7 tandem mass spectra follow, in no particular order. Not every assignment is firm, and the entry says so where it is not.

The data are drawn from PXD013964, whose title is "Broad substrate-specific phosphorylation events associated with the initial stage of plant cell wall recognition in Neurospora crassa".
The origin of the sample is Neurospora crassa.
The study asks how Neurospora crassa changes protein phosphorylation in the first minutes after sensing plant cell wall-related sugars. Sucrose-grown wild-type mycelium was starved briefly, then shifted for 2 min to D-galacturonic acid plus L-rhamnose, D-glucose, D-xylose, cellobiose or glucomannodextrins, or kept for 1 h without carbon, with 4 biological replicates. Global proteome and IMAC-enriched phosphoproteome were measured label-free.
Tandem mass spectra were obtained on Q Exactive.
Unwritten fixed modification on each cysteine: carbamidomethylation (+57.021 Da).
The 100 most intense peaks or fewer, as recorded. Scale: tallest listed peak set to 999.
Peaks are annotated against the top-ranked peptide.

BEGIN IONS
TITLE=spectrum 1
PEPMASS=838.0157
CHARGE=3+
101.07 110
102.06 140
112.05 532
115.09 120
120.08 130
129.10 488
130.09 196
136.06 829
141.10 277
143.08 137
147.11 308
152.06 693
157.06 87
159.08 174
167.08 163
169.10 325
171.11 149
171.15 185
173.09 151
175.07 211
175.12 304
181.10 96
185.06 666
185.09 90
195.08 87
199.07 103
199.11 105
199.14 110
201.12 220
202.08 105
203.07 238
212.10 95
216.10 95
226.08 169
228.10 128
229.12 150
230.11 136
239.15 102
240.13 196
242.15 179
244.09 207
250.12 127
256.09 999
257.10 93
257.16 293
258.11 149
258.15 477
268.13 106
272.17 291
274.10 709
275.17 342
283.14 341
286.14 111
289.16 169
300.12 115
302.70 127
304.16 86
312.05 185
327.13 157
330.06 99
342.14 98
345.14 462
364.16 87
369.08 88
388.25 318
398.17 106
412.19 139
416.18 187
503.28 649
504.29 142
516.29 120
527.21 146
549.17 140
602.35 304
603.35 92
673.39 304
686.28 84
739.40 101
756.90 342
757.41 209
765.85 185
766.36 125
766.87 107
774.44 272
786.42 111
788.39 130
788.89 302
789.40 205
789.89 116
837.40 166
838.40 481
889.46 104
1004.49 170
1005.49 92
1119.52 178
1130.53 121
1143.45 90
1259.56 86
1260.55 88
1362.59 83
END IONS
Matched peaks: 147.11 y1, 275.17 y2, 388.25 y3, 503.28 y4, 602.35 y5, 673.39 y6, 774.44 y7, 889.46 y8, 1004.49 y9, 1119.52 y10, 1362.59 y12, 765.85 y14^2+, 203.07 b2, 274.10 b3, 345.14 b4, 416.18 b5, 129.10 y1-H2O, 130.09 y1-NH3, 257.16 y2-H2O, 258.15 y2-NH3, 185.06 b2-H2O, 256.09 b3-H2O, 327.13 b4-H2O, 398.17 b5-H2O, 686.28 b8-H3PO4, 175.07 a2, 212.10 int SAA-H2O, 230.11 int SAA, 283.14 int PAN, 286.14 int AVD, 369.08 int SNS(+79.97), 412.19 int PANE, 527.21 int PANED, 101.07 imm Q, 102.06 imm E, 257.10 b3-H2O M+1, 504.29 y4 M+1, 603.35 y5 M+1, 766.36 y14^2+ M+1, 766.87 y14^2+ M+2, 1005.49 y9 M+1
Candidate: DSAAASNS(+79.97)PTPANEDDDTAVDIQK (70%) or DSAAASNSPT(+79.97)PANEDDDTAVDIQK (25%)

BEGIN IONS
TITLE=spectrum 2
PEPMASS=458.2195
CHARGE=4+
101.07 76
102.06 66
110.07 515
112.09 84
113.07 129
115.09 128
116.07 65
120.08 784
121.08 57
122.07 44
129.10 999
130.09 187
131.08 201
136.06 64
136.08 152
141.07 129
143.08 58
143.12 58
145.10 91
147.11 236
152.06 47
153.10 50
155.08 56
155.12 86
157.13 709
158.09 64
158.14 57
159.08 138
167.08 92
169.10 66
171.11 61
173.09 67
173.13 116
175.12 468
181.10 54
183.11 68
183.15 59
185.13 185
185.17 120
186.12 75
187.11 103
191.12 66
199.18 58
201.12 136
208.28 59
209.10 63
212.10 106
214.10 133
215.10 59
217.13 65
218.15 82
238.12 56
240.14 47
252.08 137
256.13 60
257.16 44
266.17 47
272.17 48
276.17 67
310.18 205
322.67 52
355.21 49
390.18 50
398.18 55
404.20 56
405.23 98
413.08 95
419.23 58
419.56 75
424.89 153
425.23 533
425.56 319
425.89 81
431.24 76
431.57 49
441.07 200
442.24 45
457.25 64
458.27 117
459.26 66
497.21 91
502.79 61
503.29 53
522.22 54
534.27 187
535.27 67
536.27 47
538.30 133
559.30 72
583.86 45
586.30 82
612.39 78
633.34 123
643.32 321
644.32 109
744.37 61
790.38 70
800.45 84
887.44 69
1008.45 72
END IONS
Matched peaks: 147.11 y1, 218.15 y2, 355.21 y3, 442.24 y4, 586.30 y6, 643.32 y7, 790.38 y8, 887.44 y9, 185.13 b2, 129.10 y1-H2O, 130.09 y1-NH3, 201.12 y2-NH3, 157.13 a2, 110.07 imm H, 120.08 imm F, 121.08 imm F M+1, 158.14 a2 M+1, 644.32 y7 M+1
Candidate: ALGTAFKSS(+79.97)PFGGSSHAK (65%) or ALGTAFKS(+79.97)SPFGGSSHAK (20%) or ALGT(+79.97)AFKSSPFGGSSHAK (10%)

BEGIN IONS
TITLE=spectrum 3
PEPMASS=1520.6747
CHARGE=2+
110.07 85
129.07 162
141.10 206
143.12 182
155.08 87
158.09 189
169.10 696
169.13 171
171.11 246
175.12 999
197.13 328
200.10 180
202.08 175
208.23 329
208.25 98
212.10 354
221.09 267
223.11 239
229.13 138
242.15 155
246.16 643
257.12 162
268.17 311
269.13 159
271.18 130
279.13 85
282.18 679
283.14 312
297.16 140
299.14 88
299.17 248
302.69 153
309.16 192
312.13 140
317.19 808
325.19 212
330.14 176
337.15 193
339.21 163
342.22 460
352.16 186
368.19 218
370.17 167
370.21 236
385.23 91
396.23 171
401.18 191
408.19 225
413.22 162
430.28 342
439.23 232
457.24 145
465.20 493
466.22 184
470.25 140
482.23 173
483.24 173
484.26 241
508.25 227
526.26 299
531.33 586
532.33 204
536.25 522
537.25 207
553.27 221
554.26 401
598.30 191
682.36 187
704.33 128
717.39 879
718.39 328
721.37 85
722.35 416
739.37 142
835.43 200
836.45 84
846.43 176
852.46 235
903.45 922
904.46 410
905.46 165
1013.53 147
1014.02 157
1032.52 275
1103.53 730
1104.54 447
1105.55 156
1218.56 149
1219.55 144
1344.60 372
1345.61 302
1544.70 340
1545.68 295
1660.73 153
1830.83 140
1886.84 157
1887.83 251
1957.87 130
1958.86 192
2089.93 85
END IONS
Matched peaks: 175.12 y1, 246.16 y2, 317.19 y3, 430.28 y4, 531.33 y5, 717.39 y7, 846.43 y8, 903.45 y9, 1103.53 y11, 1218.56 y12, 171.11 b2, 242.15 b3, 299.17 b4, 370.21 b5, 457.24 b6, 739.37 b9, 852.46 b10, 158.09 y1-NH3, 229.13 y2-NH3, 1344.60 y14-H3PO4, 1544.70 y16-H3PO4, 1886.84 y20-H3PO4, 1957.87 y21-H3PO4, 439.23 b6-H2O, 553.27 b7-H2O, 554.26 b7-NH3, 721.37 b9-H2O, 722.35 b9-NH3, 835.43 b10-NH3, 143.12 a2, 271.18 a4, 342.22 a5, 129.07 int AG, 141.10 int PA-CO, 169.10 int PA, 200.10 int AGA, 202.08 int SN, 212.10 int NP, 282.18 int PAL, 283.14 int NPA, 299.14 int SNP, 330.14 int GASN, 370.17 int ASNP, 396.23 int NPAL, 413.22 int PALM, 484.26 int PALMA, 532.33 y5 M+1, 718.39 y7 M+1, 836.45 b10-NH3 M+1, 904.46 y9 M+1, 905.46 y9 M+2, 1104.54 y11 M+1, 1105.55 y11 M+2, 1219.55 y12 M+1, 1345.61 y14-H3PO4 M+1, 1545.68 y16-H3PO4 M+1, 1887.83 y20-H3PO4 M+1, 1958.86 y21-H3PO4 M+1
Candidate: GLAGASNPALMAGGLDAEGS(+79.97)DAEGEGETLAAR via the M+2 peak (99%)

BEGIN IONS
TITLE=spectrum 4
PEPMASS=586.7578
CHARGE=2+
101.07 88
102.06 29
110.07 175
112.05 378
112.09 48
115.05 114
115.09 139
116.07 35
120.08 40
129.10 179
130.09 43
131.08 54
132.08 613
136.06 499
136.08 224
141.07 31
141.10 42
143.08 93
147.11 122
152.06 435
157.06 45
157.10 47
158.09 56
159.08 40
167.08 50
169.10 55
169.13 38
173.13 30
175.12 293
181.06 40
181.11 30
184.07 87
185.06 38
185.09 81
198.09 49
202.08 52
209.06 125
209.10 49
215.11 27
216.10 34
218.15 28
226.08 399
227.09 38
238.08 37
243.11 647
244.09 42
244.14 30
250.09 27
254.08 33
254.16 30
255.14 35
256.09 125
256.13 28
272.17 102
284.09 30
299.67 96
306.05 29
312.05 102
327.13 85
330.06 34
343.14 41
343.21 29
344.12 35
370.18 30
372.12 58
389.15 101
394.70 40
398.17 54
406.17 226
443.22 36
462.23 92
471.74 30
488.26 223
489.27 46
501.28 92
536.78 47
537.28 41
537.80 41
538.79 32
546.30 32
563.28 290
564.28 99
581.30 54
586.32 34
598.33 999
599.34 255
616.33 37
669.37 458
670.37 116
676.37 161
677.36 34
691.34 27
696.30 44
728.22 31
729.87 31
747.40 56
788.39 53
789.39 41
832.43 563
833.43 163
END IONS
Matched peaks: 175.12 y1, 696.30 y6, 243.11 b2, 406.17 b3, 158.09 y1-NH3, 244.14 y2-H3PO4, 343.21 y3-H3PO4, 501.28 y5-H3PO4, 598.33 y6-H3PO4, 299.67 y6-H3PO4^2+, 669.37 y7-H3PO4, 832.43 y8-H3PO4, 226.08 b2-NH3, 389.15 b3-NH3, 215.11 a2, 256.13 int APS, 101.07 imm Q, 112.09 imm R-NH3, 136.08 imm Y, 227.09 b2-NH3 M+1, 599.34 y6-H3PO4 M+1, 670.37 y7-H3PO4 M+1, 833.43 y8-H3PO4 M+1
Candidate: NQYAPSAVS(+79.97)R (75%) or NQYAPS(+79.97)AVSR (20%)

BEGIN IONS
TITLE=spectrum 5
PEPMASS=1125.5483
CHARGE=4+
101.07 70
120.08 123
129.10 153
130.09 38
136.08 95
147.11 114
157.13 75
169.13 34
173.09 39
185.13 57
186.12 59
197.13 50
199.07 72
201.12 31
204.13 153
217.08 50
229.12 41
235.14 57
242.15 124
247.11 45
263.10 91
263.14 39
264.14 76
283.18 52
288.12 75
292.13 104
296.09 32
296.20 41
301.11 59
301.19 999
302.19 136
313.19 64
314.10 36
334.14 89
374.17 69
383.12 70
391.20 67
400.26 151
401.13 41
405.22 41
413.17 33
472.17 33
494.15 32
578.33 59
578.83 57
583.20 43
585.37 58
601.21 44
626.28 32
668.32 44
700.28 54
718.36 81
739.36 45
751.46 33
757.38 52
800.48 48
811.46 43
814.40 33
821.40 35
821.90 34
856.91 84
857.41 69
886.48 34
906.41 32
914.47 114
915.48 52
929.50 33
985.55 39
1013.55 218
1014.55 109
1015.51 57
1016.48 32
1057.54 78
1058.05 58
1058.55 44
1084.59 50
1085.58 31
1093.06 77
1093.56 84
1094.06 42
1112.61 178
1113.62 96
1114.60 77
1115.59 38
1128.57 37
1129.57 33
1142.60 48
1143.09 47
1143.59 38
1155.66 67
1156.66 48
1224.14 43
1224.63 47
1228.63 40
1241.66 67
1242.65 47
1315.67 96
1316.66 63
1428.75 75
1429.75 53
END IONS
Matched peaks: none
Candidate: none found

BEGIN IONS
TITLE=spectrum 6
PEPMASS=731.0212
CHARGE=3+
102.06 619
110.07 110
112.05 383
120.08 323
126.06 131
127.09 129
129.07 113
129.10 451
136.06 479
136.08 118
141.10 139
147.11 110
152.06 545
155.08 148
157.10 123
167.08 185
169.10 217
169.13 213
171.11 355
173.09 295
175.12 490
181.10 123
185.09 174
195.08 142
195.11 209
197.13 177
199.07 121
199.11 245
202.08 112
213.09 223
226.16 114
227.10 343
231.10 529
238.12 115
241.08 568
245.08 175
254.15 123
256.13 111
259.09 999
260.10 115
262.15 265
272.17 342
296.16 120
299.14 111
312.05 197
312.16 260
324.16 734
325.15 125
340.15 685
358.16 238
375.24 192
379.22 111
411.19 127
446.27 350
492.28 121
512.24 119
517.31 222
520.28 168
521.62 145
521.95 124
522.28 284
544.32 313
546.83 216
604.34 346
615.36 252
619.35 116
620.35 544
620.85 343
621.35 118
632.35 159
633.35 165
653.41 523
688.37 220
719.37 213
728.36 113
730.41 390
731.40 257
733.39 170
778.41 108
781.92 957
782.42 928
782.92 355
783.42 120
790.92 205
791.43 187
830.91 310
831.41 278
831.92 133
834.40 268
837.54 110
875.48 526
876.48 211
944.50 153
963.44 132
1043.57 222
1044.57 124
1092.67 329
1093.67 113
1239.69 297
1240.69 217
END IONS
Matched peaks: none
Candidate: not identified

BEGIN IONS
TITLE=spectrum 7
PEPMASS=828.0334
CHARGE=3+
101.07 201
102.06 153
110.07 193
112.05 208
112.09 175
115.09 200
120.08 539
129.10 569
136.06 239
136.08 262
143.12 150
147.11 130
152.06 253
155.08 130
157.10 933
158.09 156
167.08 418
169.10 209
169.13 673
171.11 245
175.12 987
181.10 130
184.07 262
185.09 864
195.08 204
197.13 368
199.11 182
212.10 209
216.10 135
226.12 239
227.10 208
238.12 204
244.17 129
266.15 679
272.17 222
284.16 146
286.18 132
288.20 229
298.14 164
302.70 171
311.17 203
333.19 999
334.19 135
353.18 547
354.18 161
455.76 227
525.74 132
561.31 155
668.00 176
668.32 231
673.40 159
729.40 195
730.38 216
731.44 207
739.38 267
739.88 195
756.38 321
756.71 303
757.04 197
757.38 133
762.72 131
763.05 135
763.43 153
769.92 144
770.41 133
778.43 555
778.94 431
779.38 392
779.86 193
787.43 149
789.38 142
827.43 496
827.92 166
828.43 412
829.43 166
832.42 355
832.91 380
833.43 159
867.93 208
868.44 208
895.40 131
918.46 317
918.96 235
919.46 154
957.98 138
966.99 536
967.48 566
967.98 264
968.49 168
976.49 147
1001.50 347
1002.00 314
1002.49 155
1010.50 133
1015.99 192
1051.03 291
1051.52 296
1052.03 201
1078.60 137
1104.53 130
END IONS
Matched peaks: none
Candidate: no reliable match